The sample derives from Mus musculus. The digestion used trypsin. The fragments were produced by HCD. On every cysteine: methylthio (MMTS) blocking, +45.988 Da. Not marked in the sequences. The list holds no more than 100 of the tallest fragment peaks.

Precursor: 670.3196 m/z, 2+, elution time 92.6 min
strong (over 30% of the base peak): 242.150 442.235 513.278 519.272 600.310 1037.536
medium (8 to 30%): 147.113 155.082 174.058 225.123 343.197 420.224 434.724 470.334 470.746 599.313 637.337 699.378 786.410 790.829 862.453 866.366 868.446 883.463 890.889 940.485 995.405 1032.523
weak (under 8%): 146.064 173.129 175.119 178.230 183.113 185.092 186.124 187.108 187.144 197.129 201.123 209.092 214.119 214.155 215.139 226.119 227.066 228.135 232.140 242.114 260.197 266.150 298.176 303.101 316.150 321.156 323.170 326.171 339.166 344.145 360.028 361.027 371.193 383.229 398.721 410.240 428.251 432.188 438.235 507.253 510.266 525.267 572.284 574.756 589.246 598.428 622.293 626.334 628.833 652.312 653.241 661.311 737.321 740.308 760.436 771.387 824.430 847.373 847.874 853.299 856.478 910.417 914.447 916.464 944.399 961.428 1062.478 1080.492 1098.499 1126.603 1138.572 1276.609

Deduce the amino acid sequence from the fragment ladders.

The 2+ precursor ion, m/z 670.3196, has neutral mass 1338.625 Da.

y series, C-terminal end first, starting from the mass of water plus a proton (19.018):
y1 175.119: +156.101 = R
y(n) 513.278: +338.159 = a gap that this step does not resolve
y(n) 600.310: +87.032 = S
y(n) 699.378: +99.068 = V
y(n) 786.410: +87.032 = S
y(n) 883.463: +97.053 = P
y(n) 940.485: +57.022 = G
y(n) 1037.536: +97.051 = P
MH+ - last y ion: 302.10 = a gap that this step does not resolve

The b ions, taken from the N-terminus, build up from a proton (1.007):
b1 174.058: +173.051 = M with the terminal +42.01
b2 303.101: +129.043 = E

Sequence with mass gaps: [+42.0106]-MEPGPSVS<338.159>R.

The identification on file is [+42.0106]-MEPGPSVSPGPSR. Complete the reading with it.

Gap 338.159 -> PGPS (338.159)
Whole peptide: calculated 1338.624 Da, measured 1338.625.

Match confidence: very strong
Ions assigned:
- 175.119: y1
- 513.278: y5
- 600.310: y6
- 699.378: y7
- 786.410: y8
- 883.463: y9
- 442.235: y9++
- 940.485: y10
- 470.746: y10++
- 1037.536: y11
- 519.272: y11++
- 174.058: b1
- 303.101: b2
- 510.266: y11-H2O++
- 146.064: a1
- 661.311: p-H2O++
- 155.082: PG internal
- 185.092: PS internal
- 187.108: SV internal
- 242.114: GPS internal
- 339.166: PGPS internal
- 371.193: PSVS internal
- 438.235: PGPSV internal
- 525.267: PGPSVS internal